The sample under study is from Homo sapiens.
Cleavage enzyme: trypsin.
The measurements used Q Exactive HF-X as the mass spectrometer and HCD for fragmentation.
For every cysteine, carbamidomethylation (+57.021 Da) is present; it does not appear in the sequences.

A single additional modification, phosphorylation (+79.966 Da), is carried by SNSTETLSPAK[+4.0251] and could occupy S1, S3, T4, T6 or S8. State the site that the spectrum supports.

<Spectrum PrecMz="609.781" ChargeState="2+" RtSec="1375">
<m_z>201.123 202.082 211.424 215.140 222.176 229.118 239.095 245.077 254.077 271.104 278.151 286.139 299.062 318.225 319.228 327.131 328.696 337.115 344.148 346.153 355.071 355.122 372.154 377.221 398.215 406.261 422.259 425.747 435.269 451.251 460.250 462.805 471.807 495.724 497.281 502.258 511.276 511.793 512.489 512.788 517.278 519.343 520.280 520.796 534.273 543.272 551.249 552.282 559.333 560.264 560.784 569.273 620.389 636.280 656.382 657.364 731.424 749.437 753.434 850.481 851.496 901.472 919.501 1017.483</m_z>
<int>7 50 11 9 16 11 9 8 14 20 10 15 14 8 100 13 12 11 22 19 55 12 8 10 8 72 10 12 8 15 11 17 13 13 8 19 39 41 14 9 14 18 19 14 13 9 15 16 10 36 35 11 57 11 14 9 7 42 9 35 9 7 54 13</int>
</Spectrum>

SNS[+79.9663]TETLSPAK[+4.0251], with S3 as the site. S3, not T4, is consistent with y8++ at 425.747 and y8 at 850.481. The assignment to S3 agrees with b2 at 202.082 and y9 at 1017.483, while the assignment to S1 does not. y6 at 620.389, y7 at 749.437 and y8 at 850.481 can be explained by S3 but not by T6.

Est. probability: 99%
Assignments: y3 319.228 | y4 406.261 | y6 620.389 | y9-H3PO4 919.501 | b2 202.082 | y7 749.437 | y8 850.481 | b3-H3PO4 271.104 | y5 519.343 | y2 222.176 | y10-H3PO4++ 517.278 | y9 1017.483 | y8++ 425.747 | internal-TL 215.140 | b4-H3PO4 372.154 | internal-LS 201.123 | y7-H2O 731.424